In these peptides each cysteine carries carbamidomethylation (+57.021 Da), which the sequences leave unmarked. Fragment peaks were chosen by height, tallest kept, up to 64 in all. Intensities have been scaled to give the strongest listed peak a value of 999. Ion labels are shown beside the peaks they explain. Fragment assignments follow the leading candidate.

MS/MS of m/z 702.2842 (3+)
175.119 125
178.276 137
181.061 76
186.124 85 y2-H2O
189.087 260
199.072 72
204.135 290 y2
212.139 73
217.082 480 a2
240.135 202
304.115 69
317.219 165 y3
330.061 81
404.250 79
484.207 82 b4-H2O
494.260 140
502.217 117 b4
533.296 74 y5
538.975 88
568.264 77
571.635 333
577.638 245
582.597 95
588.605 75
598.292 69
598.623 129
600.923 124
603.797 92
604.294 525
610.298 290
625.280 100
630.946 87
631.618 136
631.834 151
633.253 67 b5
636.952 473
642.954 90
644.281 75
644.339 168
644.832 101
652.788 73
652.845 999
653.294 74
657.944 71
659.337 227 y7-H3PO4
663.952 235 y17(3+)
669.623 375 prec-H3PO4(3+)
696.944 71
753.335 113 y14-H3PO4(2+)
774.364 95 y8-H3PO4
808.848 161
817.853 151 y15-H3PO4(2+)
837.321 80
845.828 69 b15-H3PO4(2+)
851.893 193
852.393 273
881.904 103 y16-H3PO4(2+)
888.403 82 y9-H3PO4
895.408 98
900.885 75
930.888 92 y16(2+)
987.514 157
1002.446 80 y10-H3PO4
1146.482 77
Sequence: DEKEMDKENNDGS(ph)SEIGK
Certainty: 90%
Alternatives: DEKEMDKENNDGSS(ph)EIGK 10%
Formula: C79H130N23O40PS
Calculated mass: 2103.8304 Da
Error: +0.2 ppm
Cleavages seen: 7 of 17
Neutral mass: 2103.831 Da
Stretches of unproven order: K3-E4, D6-S13, S14-E15, G17-K18

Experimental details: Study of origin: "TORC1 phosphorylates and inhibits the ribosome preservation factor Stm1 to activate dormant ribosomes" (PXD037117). Species in the dataset: Saccharomyces cerevisiae and Homo sapiens. Conditions of this sample: extract: phosphopeptides (Fe(III)-IMAC enrichment). Mass spectrometer: Orbitrap Fusion Lumos.